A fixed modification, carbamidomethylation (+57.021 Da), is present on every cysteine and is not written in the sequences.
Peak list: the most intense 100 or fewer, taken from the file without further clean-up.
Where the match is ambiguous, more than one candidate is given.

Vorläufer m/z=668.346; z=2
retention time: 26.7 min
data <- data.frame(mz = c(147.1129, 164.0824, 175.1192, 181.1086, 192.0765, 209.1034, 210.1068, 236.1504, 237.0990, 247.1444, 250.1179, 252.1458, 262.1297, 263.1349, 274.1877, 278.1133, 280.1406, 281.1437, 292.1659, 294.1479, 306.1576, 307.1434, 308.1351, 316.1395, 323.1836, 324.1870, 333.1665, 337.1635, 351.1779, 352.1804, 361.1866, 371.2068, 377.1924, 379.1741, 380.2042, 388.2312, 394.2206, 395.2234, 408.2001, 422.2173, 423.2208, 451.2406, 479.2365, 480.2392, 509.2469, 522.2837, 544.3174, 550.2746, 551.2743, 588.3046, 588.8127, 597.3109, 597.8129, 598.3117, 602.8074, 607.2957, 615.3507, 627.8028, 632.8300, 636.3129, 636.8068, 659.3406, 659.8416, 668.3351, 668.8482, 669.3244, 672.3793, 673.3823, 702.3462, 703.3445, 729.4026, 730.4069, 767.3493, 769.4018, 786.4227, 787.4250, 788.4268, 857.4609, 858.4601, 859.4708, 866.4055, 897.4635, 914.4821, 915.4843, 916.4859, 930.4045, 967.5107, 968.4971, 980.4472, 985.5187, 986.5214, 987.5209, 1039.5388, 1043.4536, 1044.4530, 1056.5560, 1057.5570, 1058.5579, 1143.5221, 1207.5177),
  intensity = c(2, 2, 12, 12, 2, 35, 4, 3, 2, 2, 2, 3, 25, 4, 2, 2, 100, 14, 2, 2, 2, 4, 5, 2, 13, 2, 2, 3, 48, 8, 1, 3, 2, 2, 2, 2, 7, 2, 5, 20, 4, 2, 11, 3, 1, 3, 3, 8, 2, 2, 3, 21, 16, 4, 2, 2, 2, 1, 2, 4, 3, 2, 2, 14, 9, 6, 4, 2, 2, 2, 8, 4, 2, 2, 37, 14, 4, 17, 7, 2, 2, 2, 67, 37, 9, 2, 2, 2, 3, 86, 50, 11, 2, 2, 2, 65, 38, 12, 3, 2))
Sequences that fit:
1) AAHAAGAGGGAGVNVR, 0.99
Modified residues: none; Theoretical neutral mass: 1334.6803 Da; Explained intensity: 88%; Bonds covered: 13 of 15; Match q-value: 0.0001; From protein: T-complex protein 1 subunit delta (692795, Q2F6C4); Neutral mass: 1334.677 Da; Order not fixed by the main ion series: G10-A11, G12-V13
What each peak is: y(1) 175.1192 | int AH-CO 181.1086 | int AH 209.1034 | int AH iso1 210.1068 | a(3) 252.1458 | b(3)-H2O 262.1297 | b(3)-H2O iso1 263.1349 | y(2) 274.1877 | b(3) 280.1406 | b(3) iso1 281.1437 | a(4) 323.1836 | a(4) iso1 324.1870 | b(4)-H2O 333.1665 | int HAAG 337.1635 | b(4) 351.1779 | b(4) iso1 352.1804 | y(3)-NH3 371.2068 | y(3) 388.2312 | a(5) 394.2206 | a(5) iso1 395.2234 | b(5) 422.2173 | b(5) iso1 423.2208 | a(6) 451.2406 | b(6) 479.2365 | b(6) iso1 480.2392 | y(5) 544.3174 | b(7) 550.2746 | b(7) iso1 551.2743 | y(14)(2+) 597.3109 | y(14)(2+) iso1 597.8129 | y(14)(2+) iso2 598.3117 | b(8) 607.2957 | y(15)(2+) 632.8300 | parent-H2O(2+) 659.3406 | parent-H2O(2+) iso1 659.8416 | y(7) 672.3793 | y(7) iso1 673.3823 | y(8) 729.4026 | y(8) iso1 730.4069 | y(9)-NH3 769.4018 | y(9) 786.4227 | y(9) iso1 787.4250 | y(9) iso2 788.4268 | y(10) 857.4609 | y(10) iso1 858.4601 | y(10) iso2 859.4708 | y(11)-NH3 897.4635 | y(11) 914.4821 | y(11) iso1 915.4843 | y(11) iso2 916.4859 | y(12)-NH3 968.4971 | y(12) 985.5187 | y(12) iso1 986.5214 | y(12) iso2 987.5209 | y(13)-NH3 1039.5388 | y(13) 1056.5560 | y(13) iso1 1057.5570 | y(13) iso2 1058.5579

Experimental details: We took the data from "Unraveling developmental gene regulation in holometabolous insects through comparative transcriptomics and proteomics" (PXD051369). Sample organism: Bombyx mori. Experimental condition: material: whole animal; time: egg, freshly laid (white); stage: egg. Enzyme used for proteolysis: trypsin. The mass spectrometer used was Orbitrap Exploris 480, with HCD as the fragmentation method.